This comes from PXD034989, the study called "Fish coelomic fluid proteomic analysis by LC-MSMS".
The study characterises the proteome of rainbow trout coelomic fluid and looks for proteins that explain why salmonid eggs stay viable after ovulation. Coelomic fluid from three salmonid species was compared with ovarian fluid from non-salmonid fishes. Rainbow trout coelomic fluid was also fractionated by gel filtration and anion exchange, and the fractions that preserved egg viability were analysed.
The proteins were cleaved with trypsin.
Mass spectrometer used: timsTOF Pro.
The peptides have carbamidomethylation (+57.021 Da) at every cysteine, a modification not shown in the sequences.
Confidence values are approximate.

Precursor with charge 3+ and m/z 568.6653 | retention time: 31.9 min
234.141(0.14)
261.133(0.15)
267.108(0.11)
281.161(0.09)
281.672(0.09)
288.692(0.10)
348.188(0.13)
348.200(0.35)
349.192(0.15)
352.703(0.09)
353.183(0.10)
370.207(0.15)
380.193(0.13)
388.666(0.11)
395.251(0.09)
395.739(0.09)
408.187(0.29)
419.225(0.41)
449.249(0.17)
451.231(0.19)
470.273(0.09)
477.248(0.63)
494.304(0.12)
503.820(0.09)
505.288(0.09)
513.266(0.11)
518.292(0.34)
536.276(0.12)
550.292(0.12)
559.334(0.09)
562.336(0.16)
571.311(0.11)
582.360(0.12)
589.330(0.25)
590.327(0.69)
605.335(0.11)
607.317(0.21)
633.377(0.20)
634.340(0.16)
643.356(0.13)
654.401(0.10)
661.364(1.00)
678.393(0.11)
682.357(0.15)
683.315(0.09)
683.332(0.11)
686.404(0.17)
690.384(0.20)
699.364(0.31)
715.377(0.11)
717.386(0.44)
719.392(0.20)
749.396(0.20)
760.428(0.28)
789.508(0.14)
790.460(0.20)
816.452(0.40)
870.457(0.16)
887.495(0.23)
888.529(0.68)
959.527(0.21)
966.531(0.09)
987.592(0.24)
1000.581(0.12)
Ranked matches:
#1 LSFAATLLAVLPSCIK (prob. 90%)
PTMs: only the fixed ones | Formula: C79H134N18O21S | Calculated monoisotopic mass: 1702.9692 Da | Precursor error: +2.9 ppm | Explained intensity: 22% | Backbone bonds with an ion: 6 of 15 | Protein match: Alpha-1,3-glucosyltransferase (ALG6, A0AAD8D9K4) | Position in protein: 309-324 | Precursor neutral mass: 1702.974 Da
Explained peaks: 717.386 = y6, 816.452 = y7, 887.495 = y8, 1000.581 = y9, 348.188 = b3, 419.225 = b4, 888.529 = b9, 987.592 = b10, 870.457 = y8-NH3